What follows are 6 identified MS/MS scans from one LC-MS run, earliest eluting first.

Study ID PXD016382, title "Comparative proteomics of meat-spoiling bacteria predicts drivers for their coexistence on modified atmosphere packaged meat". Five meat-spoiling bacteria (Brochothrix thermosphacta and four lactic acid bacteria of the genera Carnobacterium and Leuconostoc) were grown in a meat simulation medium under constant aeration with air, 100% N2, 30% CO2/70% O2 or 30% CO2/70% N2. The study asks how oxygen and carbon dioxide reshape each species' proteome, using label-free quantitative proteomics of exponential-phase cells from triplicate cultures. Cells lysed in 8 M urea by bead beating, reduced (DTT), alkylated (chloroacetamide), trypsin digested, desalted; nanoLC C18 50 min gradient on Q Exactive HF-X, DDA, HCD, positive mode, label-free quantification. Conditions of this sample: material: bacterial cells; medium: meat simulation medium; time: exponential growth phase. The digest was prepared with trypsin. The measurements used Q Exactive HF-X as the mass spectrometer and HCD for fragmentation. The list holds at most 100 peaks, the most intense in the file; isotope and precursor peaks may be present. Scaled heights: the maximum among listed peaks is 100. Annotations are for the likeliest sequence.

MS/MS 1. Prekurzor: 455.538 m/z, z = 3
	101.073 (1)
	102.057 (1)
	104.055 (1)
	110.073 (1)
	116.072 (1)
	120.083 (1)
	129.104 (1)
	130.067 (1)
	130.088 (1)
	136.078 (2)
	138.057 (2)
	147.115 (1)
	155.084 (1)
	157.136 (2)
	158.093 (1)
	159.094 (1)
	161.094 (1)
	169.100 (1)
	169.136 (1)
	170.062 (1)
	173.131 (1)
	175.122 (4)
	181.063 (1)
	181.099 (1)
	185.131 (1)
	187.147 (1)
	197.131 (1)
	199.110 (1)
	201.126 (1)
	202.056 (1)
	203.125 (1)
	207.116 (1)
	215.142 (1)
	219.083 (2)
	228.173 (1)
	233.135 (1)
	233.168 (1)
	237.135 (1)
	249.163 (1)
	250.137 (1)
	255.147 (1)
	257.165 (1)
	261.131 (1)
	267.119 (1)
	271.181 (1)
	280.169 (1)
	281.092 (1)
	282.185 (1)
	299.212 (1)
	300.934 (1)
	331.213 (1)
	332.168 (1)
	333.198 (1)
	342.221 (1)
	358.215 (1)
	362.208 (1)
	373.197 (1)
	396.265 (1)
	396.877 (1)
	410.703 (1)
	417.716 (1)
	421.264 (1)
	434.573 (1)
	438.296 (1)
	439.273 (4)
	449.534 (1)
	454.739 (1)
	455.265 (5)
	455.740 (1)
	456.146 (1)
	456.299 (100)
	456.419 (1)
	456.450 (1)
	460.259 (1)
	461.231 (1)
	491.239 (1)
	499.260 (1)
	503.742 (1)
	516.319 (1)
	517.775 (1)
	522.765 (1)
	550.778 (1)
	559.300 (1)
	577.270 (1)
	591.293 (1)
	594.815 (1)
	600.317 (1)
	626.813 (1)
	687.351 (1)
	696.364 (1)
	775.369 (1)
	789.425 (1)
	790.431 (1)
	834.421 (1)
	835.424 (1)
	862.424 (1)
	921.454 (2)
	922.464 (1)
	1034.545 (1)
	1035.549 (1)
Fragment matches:
y_1 +K: 147.115
y_2 +W: 333.198
y_4 +DE: 577.270
y_6²⁺ +DK: 410.703
y_7²⁺ +W: 503.742
y_1-H2O: 129.104
y_1-NH3: 130.088
y_5-H2O: 687.351
a_1: 101.073
prec-H2O³⁺: 449.534
E immonium: 102.057
W immonium: 159.094
Likeliest peptide: QDDWDKDEWK
Assignment confidence: strong, 90%
Alternatives: none close
Explained intensity: 5%
Bonds covered: 5 of 9
Likely co-fragmented peptide: IAM[+15.9949]LSFSTHGSAK (3+, m/z 455.91): b_2 185.131, b_3 332.168, y_4 362.208, y_6 600.317, y_8 834.421, y_9 921.454, y_10 1034.545

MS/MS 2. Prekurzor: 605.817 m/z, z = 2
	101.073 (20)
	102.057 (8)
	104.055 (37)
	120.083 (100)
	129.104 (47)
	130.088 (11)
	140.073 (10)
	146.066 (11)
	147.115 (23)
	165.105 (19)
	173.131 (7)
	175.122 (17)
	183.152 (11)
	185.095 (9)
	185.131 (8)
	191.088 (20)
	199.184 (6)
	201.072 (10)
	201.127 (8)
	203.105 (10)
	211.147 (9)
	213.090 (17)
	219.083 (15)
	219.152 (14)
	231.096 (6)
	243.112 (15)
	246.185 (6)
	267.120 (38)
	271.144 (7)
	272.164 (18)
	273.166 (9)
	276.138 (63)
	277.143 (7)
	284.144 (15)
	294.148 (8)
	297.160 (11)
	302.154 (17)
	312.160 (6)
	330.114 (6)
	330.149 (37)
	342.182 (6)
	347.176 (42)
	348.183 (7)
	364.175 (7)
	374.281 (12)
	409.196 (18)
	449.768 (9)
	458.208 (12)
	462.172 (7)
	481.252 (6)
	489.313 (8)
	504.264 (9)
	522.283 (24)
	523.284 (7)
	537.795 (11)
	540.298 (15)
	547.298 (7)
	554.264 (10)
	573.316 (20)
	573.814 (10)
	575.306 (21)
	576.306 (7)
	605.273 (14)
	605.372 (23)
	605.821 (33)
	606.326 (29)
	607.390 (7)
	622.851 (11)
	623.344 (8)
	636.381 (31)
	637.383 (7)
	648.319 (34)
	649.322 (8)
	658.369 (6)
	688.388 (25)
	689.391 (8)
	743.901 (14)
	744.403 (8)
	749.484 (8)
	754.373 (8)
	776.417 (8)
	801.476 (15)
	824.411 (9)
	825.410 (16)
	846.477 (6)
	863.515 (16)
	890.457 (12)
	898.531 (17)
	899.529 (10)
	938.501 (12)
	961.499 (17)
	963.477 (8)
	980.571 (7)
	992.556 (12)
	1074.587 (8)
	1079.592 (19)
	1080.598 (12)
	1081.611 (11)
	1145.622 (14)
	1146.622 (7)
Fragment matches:
y_1 +K: 147.115
y_2 +V: 246.185
y_3 +K: 374.281
y_4 +D: 489.313
y_5 +F: 636.381
y_7 +NI: 863.515
y_8 +E: 992.556
y_9 +S: 1079.592
y_9²⁺: 540.298
b_2 +MS: 219.083
b_4 +EN: 462.172
y_1-H2O: 129.104
y_1-NH3: 130.088
y_7-NH3: 846.477
b_2-H2O: 201.072
b_3-H2O: 330.114
a_2: 191.088
prec²⁺: 605.821
E immonium: 102.057
M immonium: 104.055
F immonium: 120.083
prec²⁺+i: 606.326
y_5+i: 637.383
y_9+i: 1080.598
y_9+2i: 1081.611
Likeliest peptide: MSENIFDKVK
Assignment confidence: very strong, 99%
Alternatives: none close
Explained intensity: 33%
Bonds covered: 9 of 9

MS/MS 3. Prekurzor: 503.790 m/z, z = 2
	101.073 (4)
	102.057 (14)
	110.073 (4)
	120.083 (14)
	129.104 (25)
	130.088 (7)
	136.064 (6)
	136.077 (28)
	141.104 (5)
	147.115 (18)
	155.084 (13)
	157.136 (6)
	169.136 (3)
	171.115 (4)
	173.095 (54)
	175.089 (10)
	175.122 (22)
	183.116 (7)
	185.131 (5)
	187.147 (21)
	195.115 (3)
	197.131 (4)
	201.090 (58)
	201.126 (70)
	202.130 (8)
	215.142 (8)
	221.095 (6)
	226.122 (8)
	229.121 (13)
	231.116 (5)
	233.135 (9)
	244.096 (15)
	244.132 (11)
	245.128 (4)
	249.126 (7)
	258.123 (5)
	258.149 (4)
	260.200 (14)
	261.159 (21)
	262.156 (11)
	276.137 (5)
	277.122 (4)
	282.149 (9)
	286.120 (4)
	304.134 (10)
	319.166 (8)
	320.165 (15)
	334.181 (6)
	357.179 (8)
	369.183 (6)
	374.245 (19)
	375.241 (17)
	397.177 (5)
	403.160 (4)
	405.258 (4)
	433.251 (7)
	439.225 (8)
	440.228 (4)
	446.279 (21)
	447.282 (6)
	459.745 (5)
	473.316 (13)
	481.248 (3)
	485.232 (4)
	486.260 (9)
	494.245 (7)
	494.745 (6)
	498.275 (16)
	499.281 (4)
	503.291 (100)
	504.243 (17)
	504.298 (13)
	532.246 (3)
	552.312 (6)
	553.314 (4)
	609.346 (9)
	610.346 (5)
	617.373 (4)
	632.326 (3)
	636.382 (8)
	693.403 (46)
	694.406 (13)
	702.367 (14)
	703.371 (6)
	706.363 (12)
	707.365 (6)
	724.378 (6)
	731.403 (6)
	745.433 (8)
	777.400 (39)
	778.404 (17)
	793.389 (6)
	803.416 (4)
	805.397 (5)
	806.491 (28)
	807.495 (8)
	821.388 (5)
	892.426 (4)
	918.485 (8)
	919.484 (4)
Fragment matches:
y_1 +K: 147.115
y_2 +N: 261.159
y_3 +L: 374.245
y_4 +V: 473.316
y_5 +Y: 636.382
y_6 +G: 693.403
y_7 +I: 806.491
b_2 +AE: 201.090
y_1-H2O: 129.104
y_1-NH3: 130.088
y_2-NH3: 244.132
a_2: 173.095
internal GYV: 320.165
internal IGY: 334.181
internal IGYV: 433.251
E immonium: 102.057
Y immonium: 136.077
y_6+i: 694.406
y_7+i: 807.495
Likeliest peptide: AEIGYVLNK
Assignment confidence: very strong, 99%
Alternatives: none close
Explained intensity: 33%
Bonds covered: 7 of 8

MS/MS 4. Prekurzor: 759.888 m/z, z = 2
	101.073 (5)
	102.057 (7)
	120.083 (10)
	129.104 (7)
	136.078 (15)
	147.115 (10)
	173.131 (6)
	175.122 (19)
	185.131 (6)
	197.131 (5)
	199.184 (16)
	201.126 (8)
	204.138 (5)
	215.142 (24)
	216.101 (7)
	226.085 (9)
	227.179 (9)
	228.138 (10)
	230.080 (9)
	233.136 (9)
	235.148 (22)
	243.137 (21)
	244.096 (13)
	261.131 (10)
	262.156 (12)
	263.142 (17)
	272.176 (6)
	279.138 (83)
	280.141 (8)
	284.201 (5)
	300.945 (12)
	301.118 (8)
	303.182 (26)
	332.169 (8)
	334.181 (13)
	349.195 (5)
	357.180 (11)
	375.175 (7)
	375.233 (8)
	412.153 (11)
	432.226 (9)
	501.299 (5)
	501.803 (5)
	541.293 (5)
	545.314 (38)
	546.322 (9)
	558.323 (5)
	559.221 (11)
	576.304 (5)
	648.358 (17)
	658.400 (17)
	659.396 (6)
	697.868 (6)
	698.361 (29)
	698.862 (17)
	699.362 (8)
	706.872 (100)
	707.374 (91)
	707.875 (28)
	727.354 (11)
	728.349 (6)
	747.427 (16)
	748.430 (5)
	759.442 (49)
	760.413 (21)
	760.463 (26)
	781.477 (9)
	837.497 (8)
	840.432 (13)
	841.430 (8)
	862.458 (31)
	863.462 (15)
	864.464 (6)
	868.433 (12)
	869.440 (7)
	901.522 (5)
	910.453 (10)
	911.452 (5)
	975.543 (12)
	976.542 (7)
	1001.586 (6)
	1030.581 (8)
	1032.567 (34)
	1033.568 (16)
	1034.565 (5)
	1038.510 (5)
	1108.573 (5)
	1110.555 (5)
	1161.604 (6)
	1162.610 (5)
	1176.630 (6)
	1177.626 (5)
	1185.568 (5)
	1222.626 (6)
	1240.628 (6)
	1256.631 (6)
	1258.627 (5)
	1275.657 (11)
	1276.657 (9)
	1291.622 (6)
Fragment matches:
y_1 +K: 147.115
y_3 +MA: 349.195
y_8: 910.453
y_9 +Q: 1038.510
y_10 +F: 1185.568
y_11 +A: 1256.631
b_2 +VY: 263.142
b_3 +A: 334.181
y_1-H2O: 129.104
y_2-NH3: 201.126
y_3-NH3: 332.169
a_2: 235.148
Q immonium: 101.073
E immonium: 102.057
F immonium: 120.083
Y immonium: 136.078
y_8+i: 911.452
Likeliest peptide: VYAFQSVM[+15.9949]EVMAK
Assignment confidence: strong, 90%
Alternatives: none close
Explained intensity: 12%
Bonds covered: 6 of 12

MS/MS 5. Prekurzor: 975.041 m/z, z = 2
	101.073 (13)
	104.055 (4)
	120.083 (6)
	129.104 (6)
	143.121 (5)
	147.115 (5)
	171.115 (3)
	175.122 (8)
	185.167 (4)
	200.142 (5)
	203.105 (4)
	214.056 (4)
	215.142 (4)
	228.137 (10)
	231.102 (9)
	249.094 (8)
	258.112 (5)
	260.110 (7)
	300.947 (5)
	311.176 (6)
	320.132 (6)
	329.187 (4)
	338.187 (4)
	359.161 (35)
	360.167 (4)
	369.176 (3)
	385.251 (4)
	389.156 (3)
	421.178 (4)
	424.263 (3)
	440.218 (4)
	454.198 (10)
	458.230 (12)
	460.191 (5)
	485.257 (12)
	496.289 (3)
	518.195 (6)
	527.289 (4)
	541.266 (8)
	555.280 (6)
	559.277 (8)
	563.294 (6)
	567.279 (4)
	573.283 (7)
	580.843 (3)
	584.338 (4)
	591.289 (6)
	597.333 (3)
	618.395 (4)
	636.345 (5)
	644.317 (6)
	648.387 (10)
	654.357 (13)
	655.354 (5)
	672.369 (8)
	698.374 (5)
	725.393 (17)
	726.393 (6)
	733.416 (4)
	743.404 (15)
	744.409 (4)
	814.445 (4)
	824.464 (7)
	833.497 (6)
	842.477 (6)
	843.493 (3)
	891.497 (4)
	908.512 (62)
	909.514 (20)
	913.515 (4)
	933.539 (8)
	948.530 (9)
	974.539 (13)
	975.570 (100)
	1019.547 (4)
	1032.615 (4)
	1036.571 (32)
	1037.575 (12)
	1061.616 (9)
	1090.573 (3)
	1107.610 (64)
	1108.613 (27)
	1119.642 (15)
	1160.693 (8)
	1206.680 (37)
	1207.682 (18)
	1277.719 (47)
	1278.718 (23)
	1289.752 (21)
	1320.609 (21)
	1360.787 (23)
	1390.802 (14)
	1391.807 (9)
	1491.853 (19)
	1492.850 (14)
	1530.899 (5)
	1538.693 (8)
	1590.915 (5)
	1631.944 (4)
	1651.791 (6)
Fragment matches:
y_1 +R: 175.122
y_2 +Y: 338.187
y_3 +F: 485.257
y_5 +NV: 698.374
y_7 +PL: 908.512
y_8 +Q: 1036.571
y_9 +A: 1107.610
y_10 +V: 1206.680
y_11 +A: 1277.719
y_12 +L: 1390.802
y_13 +T: 1491.853
y_14 +V: 1590.915
b_2 +TE: 231.102
b_3 +Q: 359.161
b_4 +V: 458.230
b_5 +T: 559.277
b_6 +L: 672.369
b_7 +A: 743.404
b_8 +V: 842.477
b_9 +A: 913.515
y_8-NH3: 1019.547
y_9-NH3: 1090.573
b_4-H2O: 440.218
b_5-H2O: 541.266
b_6-H2O: 654.357
b_7-H2O: 725.393
b_8-H2O: 824.464
a_2: 203.105
internal AV-CO: 143.121
internal AV: 171.115
internal QV-CO: 200.142
internal TL: 215.142
internal QV: 228.137
internal EQ: 258.112
internal QVT-H2O: 311.176
internal QVT: 329.187
internal VTLA: 385.251
internal PLNV: 424.263
Q immonium: 101.073
F immonium: 120.083
b_3+i: 360.167
b_7-H2O+i: 726.393
b_7+i: 744.409
y_7+i: 909.514
y_8+i: 1037.575
y_9+i: 1108.613
y_10+i: 1207.682
y_11+i: 1278.718
y_12+i: 1391.807
y_13+i: 1492.850
Likeliest peptide: TEQVTLAVAQPLNVFYR
Assignment confidence: very strong, 99%
Alternatives: none close
Explained intensity: 61%
Bonds covered: 13 of 16

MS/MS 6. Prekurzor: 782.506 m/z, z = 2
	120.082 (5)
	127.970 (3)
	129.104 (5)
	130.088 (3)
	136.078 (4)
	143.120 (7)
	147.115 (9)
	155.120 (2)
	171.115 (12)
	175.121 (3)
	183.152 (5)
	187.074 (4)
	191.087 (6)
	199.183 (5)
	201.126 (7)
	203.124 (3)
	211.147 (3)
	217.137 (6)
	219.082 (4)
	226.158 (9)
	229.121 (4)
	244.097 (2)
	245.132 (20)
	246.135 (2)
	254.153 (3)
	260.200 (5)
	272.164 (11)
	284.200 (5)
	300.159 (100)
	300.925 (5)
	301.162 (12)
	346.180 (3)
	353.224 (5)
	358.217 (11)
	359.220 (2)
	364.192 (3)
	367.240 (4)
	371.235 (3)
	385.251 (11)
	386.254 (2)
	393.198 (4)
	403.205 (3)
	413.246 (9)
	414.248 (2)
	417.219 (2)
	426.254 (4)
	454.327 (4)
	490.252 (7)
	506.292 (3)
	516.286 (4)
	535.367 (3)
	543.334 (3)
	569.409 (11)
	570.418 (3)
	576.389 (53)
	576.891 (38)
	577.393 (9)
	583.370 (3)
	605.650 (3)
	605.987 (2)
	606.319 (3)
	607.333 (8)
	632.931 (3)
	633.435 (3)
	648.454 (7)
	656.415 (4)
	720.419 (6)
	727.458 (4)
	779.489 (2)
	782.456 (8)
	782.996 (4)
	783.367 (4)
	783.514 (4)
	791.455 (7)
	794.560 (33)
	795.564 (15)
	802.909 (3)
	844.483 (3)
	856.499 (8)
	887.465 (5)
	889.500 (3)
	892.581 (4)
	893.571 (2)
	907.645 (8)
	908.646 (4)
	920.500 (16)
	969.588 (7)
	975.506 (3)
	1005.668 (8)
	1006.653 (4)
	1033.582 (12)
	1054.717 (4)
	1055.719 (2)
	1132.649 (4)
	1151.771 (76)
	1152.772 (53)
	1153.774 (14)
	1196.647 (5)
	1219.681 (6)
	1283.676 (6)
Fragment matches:
y_1 +K: 147.115
y_2 +L: 260.200
y_5 +PVL: 569.409
y_7 +PK: 794.560
y_8 +L: 907.645
y_8²⁺: 454.327
y_9 +F: 1054.717
y_10 +P: 1151.771
y_10²⁺: 576.389
y_11²⁺ +I: 632.931
b_2 +AD: 187.074
b_3 +L: 300.159
b_4 +I: 413.246
y_1-H2O: 129.104
y_1-NH3: 130.088
a_3: 272.164
a_4: 385.251
internal IP-CO: 183.152
internal DL-CO: 201.126
internal IP: 211.147
internal PF-CO: 217.137
internal PK: 226.158
internal DL: 229.121
internal PF: 245.132
internal IPF: 358.217
internal PKPVL: 535.367
internal PFLPK: 583.370
internal PKPVLL: 648.454
F immonium: 120.082
internal PF+i: 246.135
b_3+i: 301.162
internal IPF+i: 359.220
a_4+i: 386.254
b_4+i: 414.248
y_5+i: 570.418
y_10²⁺+i: 576.891
y_10²⁺+2i: 577.393
y_11²⁺+i: 633.435
y_7+i: 795.564
y_8+i: 908.646
y_9+i: 1055.719
y_10+i: 1152.772
y_10+2i: 1153.774
Likeliest peptide: ADLIPFLPKPVLLK
Assignment confidence: very strong, 99%
Alternatives: none close
Explained intensity: 69%
Bonds covered: 9 of 13